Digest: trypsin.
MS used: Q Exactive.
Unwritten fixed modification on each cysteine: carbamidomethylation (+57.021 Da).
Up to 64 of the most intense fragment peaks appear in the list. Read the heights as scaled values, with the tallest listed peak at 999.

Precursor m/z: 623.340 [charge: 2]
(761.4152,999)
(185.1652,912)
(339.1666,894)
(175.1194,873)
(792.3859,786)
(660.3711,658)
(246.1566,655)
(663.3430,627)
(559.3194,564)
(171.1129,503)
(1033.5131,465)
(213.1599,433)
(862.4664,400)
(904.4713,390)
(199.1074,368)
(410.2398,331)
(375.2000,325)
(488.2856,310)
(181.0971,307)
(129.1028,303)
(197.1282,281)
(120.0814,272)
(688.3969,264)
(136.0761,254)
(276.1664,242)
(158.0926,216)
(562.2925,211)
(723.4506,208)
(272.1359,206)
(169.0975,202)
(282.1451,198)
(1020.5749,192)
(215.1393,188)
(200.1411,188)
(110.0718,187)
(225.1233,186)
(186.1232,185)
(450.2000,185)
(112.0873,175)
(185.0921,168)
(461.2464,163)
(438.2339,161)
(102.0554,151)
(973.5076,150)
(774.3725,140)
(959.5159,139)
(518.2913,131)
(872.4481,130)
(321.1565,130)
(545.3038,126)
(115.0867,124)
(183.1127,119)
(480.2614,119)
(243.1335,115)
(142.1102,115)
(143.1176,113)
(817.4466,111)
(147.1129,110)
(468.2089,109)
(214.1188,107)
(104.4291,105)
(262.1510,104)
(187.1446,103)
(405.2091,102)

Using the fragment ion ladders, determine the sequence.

The precursor, m/z 623.340 with charge state 2+, has neutral mass 1244.665 Da.

Here is the y series, read from the C-terminus and starting from water plus a proton (19.018):
y1 175.1194: +156.1016 = R
y2 276.1664: +101.0470 = T
y3 405.2091: +129.0427 = E
y4 518.2913: +113.0822 = L/I
y6 688.3969: +170.1056 = a gap (could be A + V, or G + L/I, in either order)
y7 817.4466: +129.0497 = E
y8 904.4713: +87.0247 = S
y9 1033.5131: +129.0418 = E
Final y -> MH+: 212.16 = a gap (could be L/I + V, in either order)

Sequence with mass gaps: <212.16>ESE<170.1056>LETR. L stands for leucine or isoleucine, which have the same mass.

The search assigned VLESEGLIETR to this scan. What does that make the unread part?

Gap 212.16 -> VL (212.152)
Gap 170.1056 -> GL (170.106)
Its calculated mass is 1244.661 Da, and the precursor gives 1244.665.

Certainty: 0.99
Marked peaks: 102.06 = imm. E | 112.09 = imm. R-NH3 | 158.09 = y1-NH3 | 175.12 = y1 | 185.17 = a2 | 213.16 = b2 | 276.17 = y2 | 405.21 = y3 | 518.29 = y4 | 688.40 = y6 | 817.45 = y7 | 904.47 = y8 | 1033.51 = y9
Likely interfering peptide: QLNVETTAQSR, charge 2, m/z 623.82; its peaks: 262.15 = y2 | 461.25 = y4 | 562.29 = y5 | 663.34 = y6 | 792.39 = y7